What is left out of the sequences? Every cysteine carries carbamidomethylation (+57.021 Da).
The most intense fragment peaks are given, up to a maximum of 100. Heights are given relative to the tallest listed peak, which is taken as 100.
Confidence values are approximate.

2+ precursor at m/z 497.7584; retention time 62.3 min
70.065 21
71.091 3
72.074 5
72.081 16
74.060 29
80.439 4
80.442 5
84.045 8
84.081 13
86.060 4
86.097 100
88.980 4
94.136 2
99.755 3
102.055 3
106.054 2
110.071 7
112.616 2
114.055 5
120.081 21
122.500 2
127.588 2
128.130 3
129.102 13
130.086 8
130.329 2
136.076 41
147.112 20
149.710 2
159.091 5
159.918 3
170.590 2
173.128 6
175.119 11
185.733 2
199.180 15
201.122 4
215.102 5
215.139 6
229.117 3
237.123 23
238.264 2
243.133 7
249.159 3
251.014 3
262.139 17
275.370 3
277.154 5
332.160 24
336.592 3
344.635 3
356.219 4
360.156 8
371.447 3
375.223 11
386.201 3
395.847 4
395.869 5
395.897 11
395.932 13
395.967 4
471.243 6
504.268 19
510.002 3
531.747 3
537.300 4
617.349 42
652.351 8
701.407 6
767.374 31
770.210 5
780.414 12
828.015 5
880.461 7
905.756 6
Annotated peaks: 147.112 y1; 262.139 y2; 375.223 y3; 504.268 y4; 617.349 y5; 780.414 y6; 114.055 b1; 215.102 b2; 129.102 y1-H2O; 130.086 y1-NH3; 360.156 b3-H2O; 86.060 a1; 201.122 int(LD-CO); 215.139 int(LE-CO); 229.117 int(LD); 243.133 int(LE); 249.159 int(YL-CO); 277.154 int(YL); 356.219 int(LEL); 471.243 int(LELD); 74.060 Imm-T; 84.045 Imm-E-H2O; 84.081 Imm-K-NH3; 86.097 Imm-L/I; 102.055 Imm-E; 136.076 Imm-Y
Matches:
  [Acetyl]-ATYLELDK - 0.99
PTMs: acetylation on the N-terminus | Backbone bonds with an ion: 7 of 7 | Species: Schistosoma mansoni | Neutral mass: 993.502 Da | Stretches of unproven order: none

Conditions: The sample originates from Schistosoma mansoni. Sample conditions: material: esophageal fragment of adult worm; time: adult, 45 days after mouse infection. Protease for the digest: trypsin. Tandem mass spectra were obtained on Q Exactive HF.